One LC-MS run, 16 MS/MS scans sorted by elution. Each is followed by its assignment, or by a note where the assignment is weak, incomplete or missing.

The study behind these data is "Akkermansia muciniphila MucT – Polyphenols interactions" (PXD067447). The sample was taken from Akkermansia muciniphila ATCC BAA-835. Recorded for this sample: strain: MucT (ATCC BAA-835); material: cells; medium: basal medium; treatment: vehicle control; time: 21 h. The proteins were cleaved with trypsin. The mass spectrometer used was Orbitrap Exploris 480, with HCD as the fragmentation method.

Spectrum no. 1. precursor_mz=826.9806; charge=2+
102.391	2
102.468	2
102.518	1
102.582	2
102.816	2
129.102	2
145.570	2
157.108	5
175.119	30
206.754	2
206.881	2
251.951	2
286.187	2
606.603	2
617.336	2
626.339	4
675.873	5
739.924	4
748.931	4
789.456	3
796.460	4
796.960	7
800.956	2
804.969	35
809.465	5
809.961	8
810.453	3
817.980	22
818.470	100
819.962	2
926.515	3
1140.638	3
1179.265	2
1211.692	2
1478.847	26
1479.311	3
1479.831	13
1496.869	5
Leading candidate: RLATATIHNTTAVKR
Confidence: confident, 99%
Backbone bonds with an ion: 8 of 14
Protein's organism: Akkermansia muciniphila
Identified fragments: y1-H2O at 157.108; y1 at 175.119; y2-NH3 at 286.187; b12-H2O(2+) at 617.336; b12(2+) at 626.339; b13(2+) at 675.873; b14(2+) at 739.924; y14(2+) at 748.931; y7 at 789.456; p-H2O(2+) at 817.980; p-NH3(2+) at 818.470; y8 at 926.515; y10 at 1140.638; y11 at 1211.692; b14 at 1478.847; y14-NH3 at 1479.831; y14 at 1496.869

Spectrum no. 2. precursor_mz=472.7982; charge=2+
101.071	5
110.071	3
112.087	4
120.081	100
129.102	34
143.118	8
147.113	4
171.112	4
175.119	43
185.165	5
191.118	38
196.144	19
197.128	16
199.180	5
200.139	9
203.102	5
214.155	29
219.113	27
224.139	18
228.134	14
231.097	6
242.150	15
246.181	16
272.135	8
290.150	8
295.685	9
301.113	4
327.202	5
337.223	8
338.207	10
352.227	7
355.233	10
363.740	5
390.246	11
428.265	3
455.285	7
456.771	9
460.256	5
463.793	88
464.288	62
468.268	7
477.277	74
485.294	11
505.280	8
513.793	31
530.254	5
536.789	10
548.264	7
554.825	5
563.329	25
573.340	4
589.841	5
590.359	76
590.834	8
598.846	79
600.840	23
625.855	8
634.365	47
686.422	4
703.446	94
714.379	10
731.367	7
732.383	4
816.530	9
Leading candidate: QLLLSSKR
Confidence: confident, 99%
Backbone bonds with an ion: 6 of 7
Protein's organism: Akkermansia muciniphila
Identified fragments: a1 at 101.071; Imm-R-NH3 at 112.087; y1 at 175.119; a2 at 214.155; b2-H2O at 224.139; b2 at 242.150; y5(2+) at 295.685; b3-H2O at 337.223; b3-NH3 at 338.207; y6(2+) at 352.227; b3 at 355.233; y3 at 390.246; p-H2O(2+) at 463.793; p-NH3(2+) at 464.288; y4 at 477.277; y5-NH3 at 573.340; y5 at 590.359; y6-NH3 at 686.422; y6 at 703.446; y7 at 816.530

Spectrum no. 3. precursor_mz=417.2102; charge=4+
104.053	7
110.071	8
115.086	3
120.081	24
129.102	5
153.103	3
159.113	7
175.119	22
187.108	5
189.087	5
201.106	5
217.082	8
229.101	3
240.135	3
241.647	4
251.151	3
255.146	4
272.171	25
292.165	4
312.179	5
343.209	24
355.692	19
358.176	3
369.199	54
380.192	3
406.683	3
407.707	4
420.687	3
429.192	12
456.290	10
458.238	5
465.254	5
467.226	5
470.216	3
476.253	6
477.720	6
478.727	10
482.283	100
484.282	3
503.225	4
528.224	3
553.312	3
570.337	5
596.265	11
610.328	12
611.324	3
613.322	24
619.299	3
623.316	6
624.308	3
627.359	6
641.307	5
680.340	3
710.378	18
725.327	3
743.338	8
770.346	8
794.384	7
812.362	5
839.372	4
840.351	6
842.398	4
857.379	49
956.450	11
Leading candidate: VSELHEFNPMLGHR
Confidence: confident, 99%
Backbone bonds with an ion: 9 of 13
Protein's organism: Akkermansia muciniphila
Identified fragments: Imm-M at 104.053; Imm-H at 110.071; Imm-F at 120.081; a2 at 159.113; y1 at 175.119; b2 at 187.108; internal SE-CO at 189.087; internal PM-CO at 201.106; internal SE at 217.082; internal PM at 229.101; y4(2+) at 241.647; internal LH at 251.151; y2 at 312.179; y6(2+) at 355.692; y3 at 369.199; internal ELH at 380.192; y4-NH3 at 465.254; internal SELH at 467.226; b8-NH3(2+) at 470.216; b8(2+) at 478.727; y4 at 482.283; internal HEFN at 528.224; y5 at 613.322; y10(2+) at 619.299; y6 at 710.378; b7 at 842.398; b8 at 956.450
Probable second peptide in the scan: KYPSFGNLAPR, 3+, precursor 417.23. Ions: y2 at 272.171; b2 at 292.165; y3 at 343.209; y4 at 456.290; b4 at 476.253; y5 at 570.337; b5 at 623.316; y6 at 627.359; b6 at 680.340; b7 at 794.384

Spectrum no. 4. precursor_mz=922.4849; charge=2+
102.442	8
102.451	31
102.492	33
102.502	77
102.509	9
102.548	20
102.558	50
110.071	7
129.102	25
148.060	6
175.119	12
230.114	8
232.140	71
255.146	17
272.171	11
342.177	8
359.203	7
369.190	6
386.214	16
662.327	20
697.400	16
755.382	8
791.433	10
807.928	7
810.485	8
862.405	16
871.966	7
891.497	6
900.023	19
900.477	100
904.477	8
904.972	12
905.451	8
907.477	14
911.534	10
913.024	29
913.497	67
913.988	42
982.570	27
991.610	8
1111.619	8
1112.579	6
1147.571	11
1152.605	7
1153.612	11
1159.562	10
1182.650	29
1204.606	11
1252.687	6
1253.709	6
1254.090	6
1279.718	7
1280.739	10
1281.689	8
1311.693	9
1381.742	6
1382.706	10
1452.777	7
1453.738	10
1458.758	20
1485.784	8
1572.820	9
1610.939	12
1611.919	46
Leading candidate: TQRFEAEATLGPLASPR
Confidence: confident, 99%
Backbone bonds with an ion: 14 of 16
Identified fragments: y1 at 175.119; b2 at 230.114; y2-NH3 at 255.146; y2 at 272.171; y3-NH3 at 342.177; y3 at 359.203; b3-NH3 at 369.190; b3 at 386.214; b5 at 662.327; y7 at 697.400; y15(2+) at 807.928; y8 at 810.485; b7 at 862.405; y16(2+) at 871.966; y9 at 911.534; p-H2O(2+) at 913.497; p-NH3(2+) at 913.988; y10 at 982.570; y11 at 1111.619; b10 at 1147.571; y12 at 1182.650; b11 at 1204.606; y13 at 1311.693; y14 at 1458.758; b14 at 1485.784; b15 at 1572.820

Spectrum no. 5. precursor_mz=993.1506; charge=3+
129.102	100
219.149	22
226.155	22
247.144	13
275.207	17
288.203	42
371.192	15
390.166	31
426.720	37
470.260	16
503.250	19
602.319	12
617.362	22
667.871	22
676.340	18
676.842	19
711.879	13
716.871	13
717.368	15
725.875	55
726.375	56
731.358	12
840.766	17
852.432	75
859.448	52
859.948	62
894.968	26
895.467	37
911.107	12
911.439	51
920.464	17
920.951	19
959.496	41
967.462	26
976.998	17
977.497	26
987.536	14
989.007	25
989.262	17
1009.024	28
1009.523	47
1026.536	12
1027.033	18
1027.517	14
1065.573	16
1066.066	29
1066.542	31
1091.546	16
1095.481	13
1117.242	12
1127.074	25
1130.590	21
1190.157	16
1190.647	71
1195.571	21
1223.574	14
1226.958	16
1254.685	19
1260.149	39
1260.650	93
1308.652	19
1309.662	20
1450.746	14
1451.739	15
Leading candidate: FVPKGGPDGGDGGDGGSVILEVDPHTNDLR
Confidence: tentative, 60%
Identified fragments: a2 at 219.149; b2 at 247.144; y2 at 288.203; y7(2+) at 426.720; y7 at 852.432; y28(3+) at 911.107; y8 at 967.462; y10 at 1195.571; y11 at 1308.652; y11 13C at 1309.662

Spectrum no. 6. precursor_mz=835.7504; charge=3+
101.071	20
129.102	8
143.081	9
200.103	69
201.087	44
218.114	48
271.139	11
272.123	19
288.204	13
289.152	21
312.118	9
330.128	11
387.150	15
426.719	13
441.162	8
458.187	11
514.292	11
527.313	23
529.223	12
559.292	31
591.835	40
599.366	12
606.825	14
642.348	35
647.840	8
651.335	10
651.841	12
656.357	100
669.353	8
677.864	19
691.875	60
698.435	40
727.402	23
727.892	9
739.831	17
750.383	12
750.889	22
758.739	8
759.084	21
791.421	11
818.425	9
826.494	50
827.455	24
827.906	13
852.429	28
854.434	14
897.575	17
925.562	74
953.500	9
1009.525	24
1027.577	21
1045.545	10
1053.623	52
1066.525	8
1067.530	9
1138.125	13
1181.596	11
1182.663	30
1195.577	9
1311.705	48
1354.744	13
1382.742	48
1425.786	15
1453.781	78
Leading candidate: TDAEAPHRPSTWEPALASAAEAVK
Confidence: tentative, 60%
Identified fragments: y1-H2O at 129.102; y11(2+) at 514.292; b13(2+) at 739.831; y19(2+) at 1009.525; y11 at 1027.577

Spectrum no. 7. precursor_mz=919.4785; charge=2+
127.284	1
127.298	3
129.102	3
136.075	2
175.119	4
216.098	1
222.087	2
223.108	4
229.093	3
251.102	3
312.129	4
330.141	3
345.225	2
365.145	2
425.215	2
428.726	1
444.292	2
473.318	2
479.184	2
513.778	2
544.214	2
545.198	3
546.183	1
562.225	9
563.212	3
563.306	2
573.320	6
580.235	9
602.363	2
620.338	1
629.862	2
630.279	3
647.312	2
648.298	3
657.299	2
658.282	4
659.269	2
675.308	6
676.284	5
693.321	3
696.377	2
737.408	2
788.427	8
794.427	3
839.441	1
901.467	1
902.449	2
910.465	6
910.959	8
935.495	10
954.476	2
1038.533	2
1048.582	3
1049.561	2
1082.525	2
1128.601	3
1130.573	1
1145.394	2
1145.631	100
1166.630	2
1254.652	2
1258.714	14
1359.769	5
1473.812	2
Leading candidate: SYNNTLPIFGEEKAVR
Confidence: confident, 99%
Backbone bonds with an ion: 12 of 15
Protein's organism: Akkermansia muciniphila
Identified fragments: Imm-Y at 136.075; y1 at 175.119; internal NT at 216.098; a2 at 223.108; internal NN at 229.093; b2 at 251.102; internal NNT-H2O at 312.129; internal NNT at 330.141; y3 at 345.225; b3 at 365.145; y4 at 473.318; b4 at 479.184; b5-H2O at 562.225; b5-NH3 at 563.212; y10(2+) at 573.320; b5 at 580.235; y5 at 602.363; y11(2+) at 629.862; b6-H2O at 675.308; b6 at 693.321; y13(2+) at 737.408; y7 at 788.427; y14(2+) at 794.427; p-H2O(2+) at 910.465; p-NH3(2+) at 910.959; y8 at 935.495; y9 at 1048.582; y10-NH3 at 1128.601; y10 at 1145.631; y11 at 1258.714; y12 at 1359.769; y13 at 1473.812

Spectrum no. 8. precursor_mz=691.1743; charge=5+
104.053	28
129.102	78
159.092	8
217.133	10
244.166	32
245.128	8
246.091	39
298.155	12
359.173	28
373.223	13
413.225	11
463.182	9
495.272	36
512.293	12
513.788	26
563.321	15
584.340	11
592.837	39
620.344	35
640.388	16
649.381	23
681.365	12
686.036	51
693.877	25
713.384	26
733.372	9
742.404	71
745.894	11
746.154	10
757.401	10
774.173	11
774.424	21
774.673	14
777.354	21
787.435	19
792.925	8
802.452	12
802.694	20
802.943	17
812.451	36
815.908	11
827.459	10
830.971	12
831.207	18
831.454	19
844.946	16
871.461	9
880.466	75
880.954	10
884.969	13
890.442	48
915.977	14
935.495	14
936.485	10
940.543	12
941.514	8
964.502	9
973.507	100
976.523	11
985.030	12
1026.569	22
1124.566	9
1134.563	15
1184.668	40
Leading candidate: MNIINKIEQEQLKADVTPFNVGDTIKVHTR
Confidence: fairly confident, 90%
Backbone bonds with an ion: 14 of 29
Protein's organism: Akkermansia muciniphila
Identified fragments: Imm-M at 104.053; b2 at 246.091; b3 at 359.173; y3 at 413.225; y13(3+) at 495.272; y4 at 512.293; y9(2+) at 513.788; y10(2+) at 563.321; y11(2+) at 620.344; y5 at 640.388; y12(2+) at 693.877; y13(2+) at 742.404; y14(2+) at 792.925; b14(2+) at 827.459; b15(2+) at 884.969; y17(2+) at 935.495; b17(2+) at 985.030; y9 at 1026.569
Probable second peptide in the scan: KWADFEIPFKVEAAPTPK, 3+, precursor 692.04. Ions: y2 at 244.166; y6 at 584.340; y7 at 713.384; b6 at 777.354; y8 at 812.451; b7 at 890.442; y9 at 940.543; b9 at 1134.563; y11 at 1184.668

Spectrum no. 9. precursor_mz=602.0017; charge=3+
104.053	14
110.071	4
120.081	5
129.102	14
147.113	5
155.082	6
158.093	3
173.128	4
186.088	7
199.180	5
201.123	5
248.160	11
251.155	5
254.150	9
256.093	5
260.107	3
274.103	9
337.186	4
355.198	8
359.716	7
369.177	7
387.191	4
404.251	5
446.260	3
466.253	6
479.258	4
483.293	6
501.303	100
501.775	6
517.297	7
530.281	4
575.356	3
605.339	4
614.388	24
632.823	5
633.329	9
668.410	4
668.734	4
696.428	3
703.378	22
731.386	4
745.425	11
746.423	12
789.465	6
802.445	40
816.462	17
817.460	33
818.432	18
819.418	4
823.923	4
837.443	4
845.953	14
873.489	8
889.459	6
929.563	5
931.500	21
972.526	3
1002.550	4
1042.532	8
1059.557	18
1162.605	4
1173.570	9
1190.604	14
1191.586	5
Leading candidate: ISFRELANAGMIPGVTK
Confidence: fairly confident, 90%
Backbone bonds with an ion: 13 of 16
Protein's organism: Akkermansia muciniphila
Identified fragments: Imm-M at 104.053; Imm-F at 120.081; y1-H2O at 129.102; y1 at 147.113; internal PG at 155.082; internal AN-CO at 158.093; a2 at 173.128; internal AN at 186.088; b2 at 201.123; y2 at 248.160; y5(2+) at 251.155; internal PGV at 254.150; internal AGM at 260.107; internal PGVT at 355.198; y4 at 404.251; b8(2+) at 466.253; y5-H2O at 483.293; y5 at 501.303; b9(2+) at 501.775; b10(2+) at 530.281; a5 at 605.339; y6 at 614.388; b5 at 633.329; y7 at 745.425; b6 at 746.423; a7 at 789.465; y8 at 802.445; b7 at 817.460; y16-NH3(2+) at 837.443; y16(2+) at 845.953; y9 at 873.489; b8 at 931.500; b9 at 1002.550; b10-NH3 at 1042.532; b10 at 1059.557; a11 at 1162.605; b11-NH3 at 1173.570; b11 at 1190.604

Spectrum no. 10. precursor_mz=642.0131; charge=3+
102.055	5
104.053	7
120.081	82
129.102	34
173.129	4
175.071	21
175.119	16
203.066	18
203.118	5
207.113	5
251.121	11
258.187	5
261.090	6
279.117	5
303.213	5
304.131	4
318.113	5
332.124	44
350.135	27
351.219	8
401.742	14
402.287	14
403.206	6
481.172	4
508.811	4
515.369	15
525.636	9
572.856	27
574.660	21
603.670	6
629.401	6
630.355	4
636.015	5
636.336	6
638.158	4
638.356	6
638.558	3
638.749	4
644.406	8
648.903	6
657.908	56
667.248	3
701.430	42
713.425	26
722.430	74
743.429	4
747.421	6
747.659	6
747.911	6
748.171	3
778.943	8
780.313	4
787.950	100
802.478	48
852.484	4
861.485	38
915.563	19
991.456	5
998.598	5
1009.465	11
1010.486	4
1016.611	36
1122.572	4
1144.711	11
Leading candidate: DSFMEGIKTLTGEIVKR
Confidence: confident, 99%
Backbone bonds with an ion: 15 of 16
Protein's organism: Akkermansia muciniphila
Identified fragments: Imm-E at 102.055; Imm-M at 104.053; Imm-F at 120.081; a2 at 175.071; y1 at 175.119; b2 at 203.066; internal FM-CO at 251.121; y4(2+) at 258.187; internal ME at 261.090; internal FM at 279.117; y2 at 303.213; internal MEG at 318.113; b3-H2O at 332.124; b3 at 350.135; y6(2+) at 351.219; y7(2+) at 401.742; b4 at 481.172; y9(2+) at 508.811; y4 at 515.369; y14(3+) at 525.636; y10(2+) at 572.856; y15(3+) at 574.660; y16(3+) at 603.670; y11(2+) at 629.401; p-NH3(3+) at 636.336; y5 at 644.406; y12-H2O(2+) at 648.903; y12(2+) at 657.908; y6 at 701.430; y13-H2O(2+) at 713.425; y13(2+) at 722.430; y14-H2O(2+) at 778.943; y14(2+) at 787.950; y7 at 802.478; y15-H2O(2+) at 852.484; y15(2+) at 861.485; y8 at 915.563; b9-H2O at 991.456; y9-H2O at 998.598; b9 at 1009.465; y9 at 1016.611; y10 at 1144.711

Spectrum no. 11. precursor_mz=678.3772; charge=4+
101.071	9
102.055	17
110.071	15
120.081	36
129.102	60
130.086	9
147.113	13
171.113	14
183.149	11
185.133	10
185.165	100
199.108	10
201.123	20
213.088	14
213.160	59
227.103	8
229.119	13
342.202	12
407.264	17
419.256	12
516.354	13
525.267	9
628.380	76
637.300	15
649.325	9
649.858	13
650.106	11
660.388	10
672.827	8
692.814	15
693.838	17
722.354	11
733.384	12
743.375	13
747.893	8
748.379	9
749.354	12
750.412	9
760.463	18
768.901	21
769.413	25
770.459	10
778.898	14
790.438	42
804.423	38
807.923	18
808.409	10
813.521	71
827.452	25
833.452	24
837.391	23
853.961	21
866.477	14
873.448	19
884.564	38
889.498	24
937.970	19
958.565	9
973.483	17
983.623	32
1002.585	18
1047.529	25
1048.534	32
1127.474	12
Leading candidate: LVEPEMMERIEKEIVAPTVAGLKK
Confidence: fairly confident, 90%
Backbone bonds with an ion: 10 of 23
Protein's organism: Akkermansia muciniphila
Identified fragments: Imm-E at 102.055; y1-H2O at 129.102; y1-NH3 at 130.086; y1 at 147.113; a2 at 185.165; b2 at 213.160; b3 at 342.202; y8(2+) at 407.264; y5 at 516.354; y23(4+) at 650.106; b12(2+) at 743.375; y21(3+) at 790.438; y8 at 813.521; y22(3+) at 833.452; y23(3+) at 866.477; y9 at 884.564; y10 at 983.623; b18(2+) at 1048.534

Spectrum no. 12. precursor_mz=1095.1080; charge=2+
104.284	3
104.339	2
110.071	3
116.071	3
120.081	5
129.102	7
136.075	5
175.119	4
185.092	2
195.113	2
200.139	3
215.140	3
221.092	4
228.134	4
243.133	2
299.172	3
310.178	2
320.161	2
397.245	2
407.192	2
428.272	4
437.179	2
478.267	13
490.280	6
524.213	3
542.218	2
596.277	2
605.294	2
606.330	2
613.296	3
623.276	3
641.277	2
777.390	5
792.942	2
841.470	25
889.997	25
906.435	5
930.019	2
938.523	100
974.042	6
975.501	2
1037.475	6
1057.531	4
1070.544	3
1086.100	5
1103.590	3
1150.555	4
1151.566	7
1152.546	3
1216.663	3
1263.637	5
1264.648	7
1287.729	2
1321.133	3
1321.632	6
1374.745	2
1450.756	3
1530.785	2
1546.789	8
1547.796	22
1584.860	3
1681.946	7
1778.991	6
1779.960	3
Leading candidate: ELAPPPPLSAIKEQIDIMAR
Confidence: confident, 99%
Backbone bonds with an ion: 13 of 19
Protein's organism: Akkermansia muciniphila
Identified fragments: y1 at 175.119; internal PP at 195.113; a2 at 215.140; b2 at 243.133; y4 at 490.280; b15(2+) at 792.942; y15(2+) at 841.470; y16(2+) at 889.997; y17-NH3(2+) at 930.019; y17(2+) at 938.523; y18(2+) at 974.042; y8 at 975.501; p-H2O(2+) at 1086.100; y9 at 1103.590; y10 at 1216.663; y11 at 1287.729; y12 at 1374.745; y14 at 1584.860; y15 at 1681.946; y16 at 1778.991
Probable second peptide in the scan: YGVSSFPSVLLMEGNGAPYAK, 2+, precursor 1094.05. Ions: b2 at 221.092; b3 at 320.161; b4 at 407.192; y4 at 478.267; y6 at 606.330; y8 at 777.390; y9 at 906.435; y10 at 1037.475; y11 at 1150.555; y12 at 1263.637; y15 at 1546.789

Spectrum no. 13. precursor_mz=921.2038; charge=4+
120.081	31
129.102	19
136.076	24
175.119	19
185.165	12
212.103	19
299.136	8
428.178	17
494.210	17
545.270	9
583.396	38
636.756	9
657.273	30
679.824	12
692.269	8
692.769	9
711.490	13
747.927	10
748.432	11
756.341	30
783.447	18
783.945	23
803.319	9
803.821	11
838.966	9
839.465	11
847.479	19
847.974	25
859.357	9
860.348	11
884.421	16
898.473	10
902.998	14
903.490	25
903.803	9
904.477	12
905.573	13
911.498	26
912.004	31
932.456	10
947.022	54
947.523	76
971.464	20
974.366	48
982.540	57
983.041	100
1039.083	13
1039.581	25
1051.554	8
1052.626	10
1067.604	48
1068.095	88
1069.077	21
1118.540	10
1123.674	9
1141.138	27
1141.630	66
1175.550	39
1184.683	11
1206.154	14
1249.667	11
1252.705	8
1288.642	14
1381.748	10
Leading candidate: GHGGNAYVCDPNSEFGLAAQQALEEAFGHKPVLVR
Confidence: confident, 99%
Backbone bonds with an ion: 23 of 34
Protein's organism: Akkermansia muciniphila
Identified fragments: Imm-F at 120.081; Imm-Y at 136.076; y1 at 175.119; internal PN at 212.103; internal PNS at 299.136; internal PNSE at 428.178; b6 at 494.210; y5 at 583.396; b13(2+) at 636.756; b7 at 657.273; b14-H2O(2+) at 692.269; b14-NH3(2+) at 692.769; y6 at 711.490; y13(2+) at 747.927; y13(2+) 13C at 748.432; b8 at 756.341; y14(2+) at 783.447; y14(2+) 13C at 783.945; b16(2+) at 803.319; b16(2+) 13C at 803.821; y15-NH3(2+) at 838.966; y15-NH3(2+) 13C at 839.465; y15(2+) at 847.479; y15(2+) 13C at 847.974; b9 at 859.357; y16-NH3(2+) at 902.998; y25(3+) at 903.490; y8 at 905.573; y16(2+) at 911.498; y16(2+) 13C at 912.004; y17(2+) at 947.022; y17(2+) 13C at 947.523; b10 at 974.366; y18(2+) at 982.540; y18(2+) 13C at 983.041; y19(2+) at 1039.083; y19(2+) 13C at 1039.581; y9 at 1052.626; y20(2+) at 1067.604; y10 at 1123.674; y21(2+) at 1141.138; y21(2+) 13C at 1141.630; y11 at 1252.705; y12 at 1381.748

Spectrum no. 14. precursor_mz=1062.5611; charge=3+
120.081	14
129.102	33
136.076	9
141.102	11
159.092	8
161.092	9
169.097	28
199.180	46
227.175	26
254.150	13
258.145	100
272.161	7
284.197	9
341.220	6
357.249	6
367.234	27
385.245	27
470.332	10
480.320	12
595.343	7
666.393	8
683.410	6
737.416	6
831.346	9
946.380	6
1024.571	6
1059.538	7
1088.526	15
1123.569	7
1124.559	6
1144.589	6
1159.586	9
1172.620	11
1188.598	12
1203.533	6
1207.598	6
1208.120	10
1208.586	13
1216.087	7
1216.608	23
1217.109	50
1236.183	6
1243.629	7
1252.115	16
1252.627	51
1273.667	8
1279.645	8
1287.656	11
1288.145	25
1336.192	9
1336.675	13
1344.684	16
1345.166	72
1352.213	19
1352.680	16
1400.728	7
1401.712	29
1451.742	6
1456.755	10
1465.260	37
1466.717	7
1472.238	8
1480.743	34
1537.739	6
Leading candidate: LLGTINAAGSALARVIQAYVDKENGGSEEPAA
Confidence: fairly confident, 90%
Backbone bonds with an ion: 12 of 31
Protein's organism: Akkermansia muciniphila
Identified fragments: Imm-Y at 136.076; y2 at 161.092; a2 at 199.180; b2 at 227.175; internal LGT-H2O at 254.150; y3 at 258.145; internal LGT at 272.161; b3 at 284.197; internal VIQ at 341.220; a4 at 357.249; b4-H2O at 367.234; b4 at 385.245; b5-H2O at 480.320; b6-NH3 at 595.343; b7-NH3 at 666.393; b7 at 683.410; b8-NH3 at 737.416; y9 at 831.346; y22(2+) at 1144.589; y12 at 1203.533; y24-H2O(2+) at 1207.598; y24(2+) at 1216.608; y24(2+) 13C at 1217.109; y25-NH3(2+) at 1243.629; y25(2+) at 1252.115; y26(2+) at 1287.656; y27(2+) at 1344.684; y29(2+) at 1451.742

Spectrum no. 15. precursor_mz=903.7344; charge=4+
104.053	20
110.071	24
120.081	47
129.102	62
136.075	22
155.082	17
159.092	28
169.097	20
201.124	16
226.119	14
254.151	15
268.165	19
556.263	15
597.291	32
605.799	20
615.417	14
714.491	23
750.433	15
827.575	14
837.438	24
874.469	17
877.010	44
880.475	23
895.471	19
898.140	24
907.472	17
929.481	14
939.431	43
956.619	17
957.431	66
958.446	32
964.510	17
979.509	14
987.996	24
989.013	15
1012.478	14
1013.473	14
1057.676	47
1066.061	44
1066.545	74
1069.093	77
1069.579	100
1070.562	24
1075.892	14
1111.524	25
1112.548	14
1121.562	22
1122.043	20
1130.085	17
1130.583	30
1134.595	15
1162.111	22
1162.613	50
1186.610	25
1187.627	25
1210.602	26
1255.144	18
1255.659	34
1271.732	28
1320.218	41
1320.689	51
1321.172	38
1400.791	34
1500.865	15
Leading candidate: TSVMSVVGLVPAVLQGVNVDDLLEGARLMDEKTR
Confidence: tentative, 60%
Identified fragments: Imm-M at 104.053; b9 at 874.469; y24(3+) at 880.475; y17-NH3(2+) at 979.509; y17(2+) at 987.996; y19(2+) at 1066.061; y20-NH3(2+) at 1121.562; y20(2+) at 1130.085; y20(2+) 13C at 1130.583; y21(2+) at 1186.610; y24(2+) at 1320.218

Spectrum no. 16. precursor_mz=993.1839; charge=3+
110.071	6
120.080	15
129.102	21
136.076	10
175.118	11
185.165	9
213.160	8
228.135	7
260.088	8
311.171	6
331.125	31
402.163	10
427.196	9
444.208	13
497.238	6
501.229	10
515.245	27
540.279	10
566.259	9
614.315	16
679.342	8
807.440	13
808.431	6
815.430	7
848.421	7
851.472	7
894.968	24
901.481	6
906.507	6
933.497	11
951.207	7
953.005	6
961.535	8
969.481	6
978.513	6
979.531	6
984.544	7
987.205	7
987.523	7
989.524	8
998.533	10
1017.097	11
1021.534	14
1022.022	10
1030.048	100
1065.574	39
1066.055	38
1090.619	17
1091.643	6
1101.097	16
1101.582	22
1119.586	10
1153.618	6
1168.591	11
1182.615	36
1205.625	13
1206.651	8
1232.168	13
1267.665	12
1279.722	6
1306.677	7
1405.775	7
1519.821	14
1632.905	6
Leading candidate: DSGAIAVYAAPGSNAINTVDALVKLFEDR
Confidence: confident, 99%
Backbone bonds with an ion: 18 of 28
Protein's organism: Akkermansia muciniphila
Identified fragments: Imm-F at 120.080; Imm-Y at 136.076; y1 at 175.118; internal LV-CO at 185.165; internal LV at 213.160; internal IN at 228.135; b3 at 260.088; b4 at 331.125; y3-NH3 at 402.163; internal PGSNA at 427.196; b5 at 444.208; b6-H2O at 497.238; b6 at 515.245; internal PGSNAI at 540.279; y4 at 566.259; b7 at 614.315; y5 at 679.342; y6 at 807.440; y14-NH3(2+) at 808.431; b9 at 848.421; y7 at 906.507; y17(2+) at 953.005; p-NH3(3+) at 987.523; y19-NH3(2+) at 1021.534; y19(2+) at 1030.048; y20(2+) at 1065.574; y9 at 1090.619; y21(2+) at 1101.097; y22(2+) at 1182.615; b25(2+) at 1206.651; y23(2+) at 1232.168; y24(2+) at 1267.665; y12 at 1405.775; y13 at 1519.821; y14 at 1632.905